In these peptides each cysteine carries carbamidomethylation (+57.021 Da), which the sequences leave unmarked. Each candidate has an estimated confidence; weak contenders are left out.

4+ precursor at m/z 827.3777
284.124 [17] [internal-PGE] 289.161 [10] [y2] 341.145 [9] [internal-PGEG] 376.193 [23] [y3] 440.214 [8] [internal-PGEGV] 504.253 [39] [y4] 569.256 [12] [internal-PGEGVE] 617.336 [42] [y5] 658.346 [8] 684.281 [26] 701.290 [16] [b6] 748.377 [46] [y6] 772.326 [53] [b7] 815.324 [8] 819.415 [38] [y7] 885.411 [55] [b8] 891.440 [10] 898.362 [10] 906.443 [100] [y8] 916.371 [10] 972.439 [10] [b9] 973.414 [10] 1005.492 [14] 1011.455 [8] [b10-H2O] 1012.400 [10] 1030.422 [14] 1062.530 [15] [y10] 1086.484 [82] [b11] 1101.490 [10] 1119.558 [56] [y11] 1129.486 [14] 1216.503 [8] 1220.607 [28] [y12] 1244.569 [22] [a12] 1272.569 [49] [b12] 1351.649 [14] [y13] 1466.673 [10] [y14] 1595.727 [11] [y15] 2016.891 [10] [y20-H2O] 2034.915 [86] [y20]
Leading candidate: VHGDYEAISGGWPGEGVEDMTGGVSAMLQSNR [very high, 99%]
Mods: none; Calculated monoisotopic mass: 3305.4717 Da; Precursor mass error: +3.0 ppm; Bond coverage: 19 of 31; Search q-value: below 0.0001; Source protein: Calpain catalytic domain-containing protein (SMACR_04079, A0A8S8ZMG9); Protein's organism: Sordaria macrospora; Measured neutral mass: 3305.482 Da; Order taken from the database: V1-E6, P13-V17, G23-V24, N31-R32

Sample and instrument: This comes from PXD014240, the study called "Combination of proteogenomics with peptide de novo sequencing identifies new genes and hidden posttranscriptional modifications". Material from Sordaria macrospora was analysed. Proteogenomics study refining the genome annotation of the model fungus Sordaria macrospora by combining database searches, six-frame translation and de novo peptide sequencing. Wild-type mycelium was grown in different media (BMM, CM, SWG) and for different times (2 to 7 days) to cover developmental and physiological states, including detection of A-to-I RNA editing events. Proteins were proteolysed with trypsin.